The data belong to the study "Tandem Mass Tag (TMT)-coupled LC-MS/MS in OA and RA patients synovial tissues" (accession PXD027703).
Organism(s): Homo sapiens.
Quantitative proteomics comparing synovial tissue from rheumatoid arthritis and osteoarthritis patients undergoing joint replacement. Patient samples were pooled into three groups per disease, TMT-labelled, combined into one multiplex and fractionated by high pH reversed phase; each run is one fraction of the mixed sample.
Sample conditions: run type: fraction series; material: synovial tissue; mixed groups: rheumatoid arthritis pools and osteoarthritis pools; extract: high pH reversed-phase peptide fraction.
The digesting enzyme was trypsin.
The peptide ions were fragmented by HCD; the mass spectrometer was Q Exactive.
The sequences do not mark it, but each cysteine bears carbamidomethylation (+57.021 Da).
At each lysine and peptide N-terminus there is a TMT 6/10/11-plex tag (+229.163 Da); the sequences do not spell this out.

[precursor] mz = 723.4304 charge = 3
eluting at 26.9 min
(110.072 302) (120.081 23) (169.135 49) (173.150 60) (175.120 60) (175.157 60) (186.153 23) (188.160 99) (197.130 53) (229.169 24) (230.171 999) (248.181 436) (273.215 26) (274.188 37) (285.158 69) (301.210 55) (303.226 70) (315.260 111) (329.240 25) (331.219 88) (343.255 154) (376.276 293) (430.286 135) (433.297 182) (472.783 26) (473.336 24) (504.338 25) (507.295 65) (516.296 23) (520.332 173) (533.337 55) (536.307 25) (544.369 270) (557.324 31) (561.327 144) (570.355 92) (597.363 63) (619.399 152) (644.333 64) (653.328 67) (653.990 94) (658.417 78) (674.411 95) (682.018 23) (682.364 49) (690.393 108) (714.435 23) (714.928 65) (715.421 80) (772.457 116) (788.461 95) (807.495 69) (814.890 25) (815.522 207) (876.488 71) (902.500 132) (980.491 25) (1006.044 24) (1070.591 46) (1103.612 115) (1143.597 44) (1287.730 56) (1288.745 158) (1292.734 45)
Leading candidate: APQAPLHSVVQQLHGK, confident
Calculated mass: 2167.2632 Da; Precursor mass error: +2.9 ppm; Share of listed intensity explained: 34%; Backbone bonds with an ion: 8 of 15; From protein: Ribosomal protein S6 kinase alpha-1 (RPS6KA1, Q15418); Protein positions: 395-410; Protein's organism: Homo sapiens; Residues whose order the peaks leave open: P2-A4, P5-L6, V9-L13
Labelled peaks: {"110.072": "immonium H", "230.171": "cleaved tag", "273.215": "a1", "301.210": "b1", "376.276": "y1", "433.297": "y2", "472.783": "b7²⁺", "507.295": "b8-H2O²⁺", "516.296": "b8²⁺", "557.324": "b9-NH3²⁺", "570.355": "y3", "597.363": "b4", "807.495": "b6"}